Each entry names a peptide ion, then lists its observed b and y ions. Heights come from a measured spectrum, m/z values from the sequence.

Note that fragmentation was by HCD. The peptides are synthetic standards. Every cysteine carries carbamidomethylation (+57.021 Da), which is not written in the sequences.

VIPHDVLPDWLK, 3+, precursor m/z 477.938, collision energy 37
147.113, 44 y1;
213.160, 29 b2;
260.197, 30 y2;
281.653, 5 b5^2+;
329.682, 14 y5^2+;
446.276, 48 y3;
561.303, 18 y4;
561.801, 37 y9^2+;
562.298, 74 b5;
610.327, 7 y10^2+;
658.356, 100 y5;
661.367, 17 b6;
771.440, 17 y6;
870.508, 15 y7;
871.504, 6 b8;
985.535, 31 y8;
986.531, 17 b9;
1122.594, 5 y9

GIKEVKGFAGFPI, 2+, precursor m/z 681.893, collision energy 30
171.113, 2 b2;
229.155, 100 y2;
299.208, 1 b3;
376.223, 3 y3;
428.250, 4 b4;
527.319, 5 b5;
567.819, 2 b11^2+;
596.840, 3 y11^2+;
616.345, 3 b12^2+;
655.414, 2 b6;
836.466, 4 y8;
859.504, 4 b8;
930.541, 4 b9;
935.535, 2 y9;
987.562, 4 b10;
1064.578, 2 y10;
1134.631, 40 b11;
1192.672, 1 y11

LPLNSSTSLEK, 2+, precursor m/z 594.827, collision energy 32
147.113, 9 y1;
211.144, 32 b2;
276.155, 5 y2;
324.228, 4 b3;
389.239, 2 y3;
438.271, 3 b4;
476.271, 5 y4;
525.303, 1 b5;
538.285, 100 y10^2+;
577.319, 4 y5;
664.351, 7 y6;
751.383, 19 y7;
800.415, 2 b8;
865.426, 59 y8;
978.510, 44 y9;
1042.542, 1 b10;
1075.563, 15 y10

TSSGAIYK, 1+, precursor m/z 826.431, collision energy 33
147.113, 23 y1;
189.087, 5 b2;
310.176, 100 y2;
333.140, 7 b4;
404.178, 100 b5;
423.260, 42 y3;
494.297, 13 y4;
517.262, 36 b6;
551.319, 17 y5;
638.351, 24 y6;
680.325, 7 b7;
725.383, 8 y7

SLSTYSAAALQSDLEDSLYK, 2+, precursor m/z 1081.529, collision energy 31
147.113, 18 y1;
201.123, 77 b2;
288.155, 18 b3;
310.176, 53 y2;
389.203, 7 b4;
423.260, 17 y3;
510.292, 82 y4;
552.266, 11 b5;
625.319, 62 y5;
639.298, 9 b6;
710.336, 6 b7;
754.362, 43 y6;
781.373, 12 b8;
852.410, 14 b9;
867.446, 53 y7;
982.473, 34 y8;
1069.505, 94 y9;
1197.563, 75 y10;
1310.647, 98 y11;
1381.685, 100 y12;
1452.722, 82 y13;
1523.759, 40 y14;
1610.791, 60 y15;
1773.854, 11 y16;
1874.902, 3 y17;
1961.934, 2 y18

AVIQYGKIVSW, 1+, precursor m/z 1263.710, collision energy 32
171.113, 9 b2;
284.197, 15 b3;
292.129, 12 y2;
412.255, 34 b4;
575.319, 34 b5;
689.398, 31 y6;
760.435, 22 b7;
852.461, 14 y7;
873.519, 100 b8;
972.588, 52 b9;
1059.620, 11 b10

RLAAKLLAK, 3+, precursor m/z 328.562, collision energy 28
147.113, 55 y1;
218.150, 83 y2;
222.663, 6 y4^2+;
270.192, 18 b2;
270.684, 3 b5^2+;
286.710, 5 y5^2+;
322.229, 2 y6^2+;
327.227, 39 b6^2+;
331.234, 62 y3;
341.230, 54 b3;
357.747, 1 y7^2+;
383.769, 13 b7^2+;
412.267, 100 b4;
419.287, 2 b8^2+;
444.318, 55 y4;
540.362, 95 b5;
572.413, 10 y5;
643.450, 4 y6;
653.446, 18 b6;
714.487, 1 y7

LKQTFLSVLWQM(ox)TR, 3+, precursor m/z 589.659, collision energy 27
175.119, 3 y1;
242.186, 4 b2;
276.134, 3 y4^2+;
276.167, 6 y2;
369.174, 23 y5^2+;
370.245, 2 b3;
409.742, 2 b7^2+;
423.202, 17 y3;
425.716, 17 y6^2+;
459.276, 5 b8^2+;
471.293, 2 b4;
551.261, 52 y4;
608.858, 2 b10^2+;
618.361, 6 b5;
731.445, 8 b6;
737.340, 100 y5;
763.395, 3 y12^2+;
818.477, 16 b7;
850.424, 36 y6;
917.545, 32 b8;
949.492, 4 y7;
1030.630, 17 b9;
1036.524, 4 y8

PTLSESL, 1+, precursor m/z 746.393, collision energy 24
132.102, 6 y1;
199.108, 10 b2;
219.134, 6 y2;
312.192, 28 b3;
399.224, 40 b4;
528.266, 90 b5;
548.293, 24 y5;
615.298, 100 b6;
649.340, 9 y6

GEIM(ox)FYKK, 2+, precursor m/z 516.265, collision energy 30
147.113, 55 y1;
187.071, 77 b2;
275.208, 36 y2;
293.173, 2 y4^2+;
300.155, 33 b3;
366.691, 12 y5^2+;
423.233, 100 y6^2+;
438.271, 26 y3;
447.191, 18 b4;
487.754, 11 y7^2+;
585.340, 73 y4;
594.259, 13 b5;
732.375, 99 y5;
757.323, 11 b6;
845.459, 64 y6;
885.417, 4 b7

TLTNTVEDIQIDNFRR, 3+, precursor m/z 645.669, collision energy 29
175.119, 3 y1;
215.139, 21 b2;
296.669, 2 y4^2+;
316.187, 3 b3;
531.296, 16 y8^2+;
588.810, 7 y9^2+;
592.331, 7 y4;
653.331, 18 y10^2+;
702.865, 21 y11^2+;
753.389, 23 y12^2+;
810.410, 29 y13^2+;
860.934, 100 y14^2+;
917.476, 2 y15^2+

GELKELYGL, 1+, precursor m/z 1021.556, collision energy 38
187.071, 72 b2;
189.123, 3 y2;
300.155, 36 b3;
352.187, 7 y3;
428.250, 16 b4;
557.293, 100 b5;
670.377, 18 b6;
722.408, 5 y6;
833.440, 3 b7